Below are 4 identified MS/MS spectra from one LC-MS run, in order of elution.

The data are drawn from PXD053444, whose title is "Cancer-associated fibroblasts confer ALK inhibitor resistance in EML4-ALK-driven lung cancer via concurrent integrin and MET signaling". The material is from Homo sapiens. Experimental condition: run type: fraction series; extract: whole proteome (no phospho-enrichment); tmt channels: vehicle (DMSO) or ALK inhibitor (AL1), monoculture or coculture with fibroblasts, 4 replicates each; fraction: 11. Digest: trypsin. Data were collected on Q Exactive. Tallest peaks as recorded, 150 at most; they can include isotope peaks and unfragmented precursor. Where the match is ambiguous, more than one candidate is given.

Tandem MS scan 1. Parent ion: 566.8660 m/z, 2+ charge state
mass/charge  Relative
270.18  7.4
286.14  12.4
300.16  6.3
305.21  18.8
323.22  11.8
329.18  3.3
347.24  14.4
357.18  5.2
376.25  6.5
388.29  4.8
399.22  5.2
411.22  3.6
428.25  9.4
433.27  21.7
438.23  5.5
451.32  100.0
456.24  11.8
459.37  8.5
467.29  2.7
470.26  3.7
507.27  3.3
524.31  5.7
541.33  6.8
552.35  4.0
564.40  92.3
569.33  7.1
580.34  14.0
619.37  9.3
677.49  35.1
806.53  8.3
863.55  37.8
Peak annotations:
* 451.32 = y1
* 564.40 = y2
* 863.55 = y5
* 677.49 = y3
* 305.21 = whole tag
* 286.14 = internal VGE
* 456.24 = b5
* 428.25 = a5
* 806.53 = y4
* 270.18 = b3
* 569.33 = b6
* 541.33 = a6
* 300.16 = internal GEI
* 438.23 = b5-H2O
* 399.22 = internal LVGE
Match: GLVGEIIK(+304.21)
ID confidence: 99%
Other possibilities: none found

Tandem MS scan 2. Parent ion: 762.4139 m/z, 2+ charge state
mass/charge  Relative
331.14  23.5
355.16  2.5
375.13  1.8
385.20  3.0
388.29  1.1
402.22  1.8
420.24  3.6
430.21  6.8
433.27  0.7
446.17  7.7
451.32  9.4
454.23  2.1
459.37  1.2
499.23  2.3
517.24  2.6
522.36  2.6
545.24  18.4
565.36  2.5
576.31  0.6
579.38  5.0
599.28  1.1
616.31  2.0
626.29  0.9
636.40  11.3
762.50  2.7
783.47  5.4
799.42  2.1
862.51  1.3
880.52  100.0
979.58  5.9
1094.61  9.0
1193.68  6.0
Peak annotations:
* 880.52 = y6
* 331.14 = b3
* 545.24 = b5
* 636.40 = y4
* 451.32 = y1
* 1094.61 = y8
* 430.21 = b4
* 1193.68 = y9
* 979.58 = y7
* 783.47 = y5
* 579.38 = y3
* 522.36 = y2
* 517.24 = a5
* 402.22 = a4
* 626.29 = b6-H2O
Match: C(+57.02)AVVDVPFGGAK(+304.21)
ID confidence: 99%
Other possibilities: none found

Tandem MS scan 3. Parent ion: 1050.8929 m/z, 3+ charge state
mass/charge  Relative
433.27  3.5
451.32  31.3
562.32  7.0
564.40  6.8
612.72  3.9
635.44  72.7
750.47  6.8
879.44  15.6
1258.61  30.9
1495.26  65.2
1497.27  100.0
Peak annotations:
* 635.44 = y3
* 451.32 = y1
* 879.44 = b5
* 562.32 = b2
* 750.47 = y4
* 564.40 = y2
* 433.27 = b1
Match: (+304.21)-QESTEYRRQVQSLTC(+57.02)EVDALK(+304.21) isolated at M+2
ID confidence: 90%
Other possibilities: none found

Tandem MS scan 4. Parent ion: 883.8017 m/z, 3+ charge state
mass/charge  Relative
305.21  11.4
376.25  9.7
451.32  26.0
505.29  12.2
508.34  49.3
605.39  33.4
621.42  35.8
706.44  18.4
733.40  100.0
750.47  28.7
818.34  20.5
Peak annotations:
* 733.40 = b4
* 508.34 = y2
* 621.42 = y3
* 750.47 = y4
* 451.32 = y1
* 505.29 = b2
* 305.21 = whole tag
* 376.25 = b1
Match: (+304.21)-AEIDARNDSFTTC(+57.02)IELGK(+304.21) isolated at M+1
ID confidence: 90%
Other possibilities: none found